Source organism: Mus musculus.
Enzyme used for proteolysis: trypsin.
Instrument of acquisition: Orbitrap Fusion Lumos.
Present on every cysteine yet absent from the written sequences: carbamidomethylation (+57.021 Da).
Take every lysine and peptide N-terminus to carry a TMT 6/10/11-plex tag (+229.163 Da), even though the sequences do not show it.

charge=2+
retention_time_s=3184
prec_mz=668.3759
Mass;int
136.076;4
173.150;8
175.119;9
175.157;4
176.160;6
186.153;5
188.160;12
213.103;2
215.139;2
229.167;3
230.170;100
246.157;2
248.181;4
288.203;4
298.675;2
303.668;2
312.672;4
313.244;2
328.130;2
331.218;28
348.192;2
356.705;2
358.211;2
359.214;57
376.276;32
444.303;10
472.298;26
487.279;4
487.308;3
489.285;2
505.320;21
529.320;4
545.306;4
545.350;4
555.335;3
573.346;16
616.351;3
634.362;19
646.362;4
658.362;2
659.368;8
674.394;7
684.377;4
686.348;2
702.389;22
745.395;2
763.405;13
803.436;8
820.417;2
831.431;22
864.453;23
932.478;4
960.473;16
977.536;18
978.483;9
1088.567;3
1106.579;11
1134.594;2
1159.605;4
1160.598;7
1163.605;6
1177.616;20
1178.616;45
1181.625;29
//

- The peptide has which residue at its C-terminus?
  Lysine, i.e. K.

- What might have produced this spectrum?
  ELTEEEK
ID confidence: 0.99
Lower-ranked matches: -

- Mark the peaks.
  215.139 (int(LT)), 230.170 (intact tag), 331.218 (a1), 359.214 (b1), 376.276 (y1), 444.303 (a2), 472.298 (b2), 487.308 (y2-H2O), 505.320 (y2), 545.350 (a3), 555.335 (b3-H2O), 573.346 (b3), 616.351 (y3-H2O), 634.362 (y3), 659.368 (prec-H2O^2), 674.394 (a4), 684.377 (b4-H2O), 702.389 (b4), 745.395 (y4-H2O), 763.405 (y4), 803.436 (a5), 831.431 (b5), 864.453 (y5), 932.478 (a6), 960.473 (b6), 977.536 (y6)

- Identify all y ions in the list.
  y1, y2, y3, y4, y5 and y6.